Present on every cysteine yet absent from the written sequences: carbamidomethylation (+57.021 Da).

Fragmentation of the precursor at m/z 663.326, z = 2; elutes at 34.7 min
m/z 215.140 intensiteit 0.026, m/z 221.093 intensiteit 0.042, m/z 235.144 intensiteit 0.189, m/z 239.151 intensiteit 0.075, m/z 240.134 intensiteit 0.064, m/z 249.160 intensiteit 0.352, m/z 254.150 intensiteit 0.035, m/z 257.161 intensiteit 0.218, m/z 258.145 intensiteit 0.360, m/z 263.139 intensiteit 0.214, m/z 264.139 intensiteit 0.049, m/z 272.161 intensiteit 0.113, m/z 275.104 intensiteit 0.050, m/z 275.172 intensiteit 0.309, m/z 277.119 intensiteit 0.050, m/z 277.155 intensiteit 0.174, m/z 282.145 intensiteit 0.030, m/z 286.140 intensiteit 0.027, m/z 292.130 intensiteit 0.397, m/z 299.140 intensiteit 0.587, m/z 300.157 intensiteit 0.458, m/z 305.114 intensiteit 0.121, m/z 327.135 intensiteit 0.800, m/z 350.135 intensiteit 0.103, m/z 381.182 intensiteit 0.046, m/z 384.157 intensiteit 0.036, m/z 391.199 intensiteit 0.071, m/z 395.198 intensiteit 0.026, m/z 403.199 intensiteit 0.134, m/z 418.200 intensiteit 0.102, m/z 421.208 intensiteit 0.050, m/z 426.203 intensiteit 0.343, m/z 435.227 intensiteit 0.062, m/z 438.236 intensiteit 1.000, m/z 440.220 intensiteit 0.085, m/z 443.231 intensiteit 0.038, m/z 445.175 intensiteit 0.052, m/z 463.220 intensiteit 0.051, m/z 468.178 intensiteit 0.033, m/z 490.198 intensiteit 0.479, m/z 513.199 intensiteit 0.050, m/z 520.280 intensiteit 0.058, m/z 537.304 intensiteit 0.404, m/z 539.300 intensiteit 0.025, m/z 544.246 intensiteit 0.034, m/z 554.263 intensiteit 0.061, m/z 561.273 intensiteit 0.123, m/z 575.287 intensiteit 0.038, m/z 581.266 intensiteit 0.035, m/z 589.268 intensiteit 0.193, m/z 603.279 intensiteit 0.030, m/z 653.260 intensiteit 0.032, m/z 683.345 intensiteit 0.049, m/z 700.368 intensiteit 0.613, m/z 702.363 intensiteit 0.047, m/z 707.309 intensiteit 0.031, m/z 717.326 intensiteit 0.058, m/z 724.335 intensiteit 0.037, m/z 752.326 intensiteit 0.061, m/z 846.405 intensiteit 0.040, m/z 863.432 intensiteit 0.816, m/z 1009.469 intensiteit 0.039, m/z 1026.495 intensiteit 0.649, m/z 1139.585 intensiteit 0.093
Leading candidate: GEIYYYVYQK
Confidence in the match: 99%
Could also be: nothing close
Mods: none | Calculated mass: 1324.6340 Da | Share of listed intensity explained: 85% | Cleavages seen: 7 of 9 | Protein match: Arylphorin (LOC113516268, Q24995) | Observed mass: 1324.637 Da | Order taken from the database: G1-E2, Q9-K10
Explained peaks: 235.144: int. YV-CO; 249.160: int. IY-CO; 257.161: y(2)-H2O+; 258.145: y(2)-NH3+; 263.139: int. YV; 272.161: a(3)+; 275.172: y(2)+; 277.155: int. IY; 282.145: b(3)-H2O+; 292.130: int. YQ; 299.140: int. YY-CO; 300.157: b(3)+; 327.135: int. YY; 391.199: int. VYQ; 421.208: y(3)-NH3+; 426.203: int. YYV; 435.227: a(4)+; 438.236: y(3)+; 440.220: int. IYY; 463.220: b(4)+; 490.198: int. YYY; 520.280: y(4)-NH3+; 537.304: y(4)+; 554.263: int. YVYQ; 589.268: int. YYYV; 603.279: int. IYYY; 683.345: y(5)-NH3+; 700.368: y(5)+; 846.405: y(6)-NH3+; 863.432: y(6)+; 1009.469: y(7)-NH3+; 1026.495: y(7)+; 1139.585: y(8)+

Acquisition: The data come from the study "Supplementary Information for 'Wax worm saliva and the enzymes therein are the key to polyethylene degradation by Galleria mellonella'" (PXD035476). The sample comes from Galleria mellonella. The proteins underwent trypsin digestion. What were the spectra measured on? Q Exactive HF.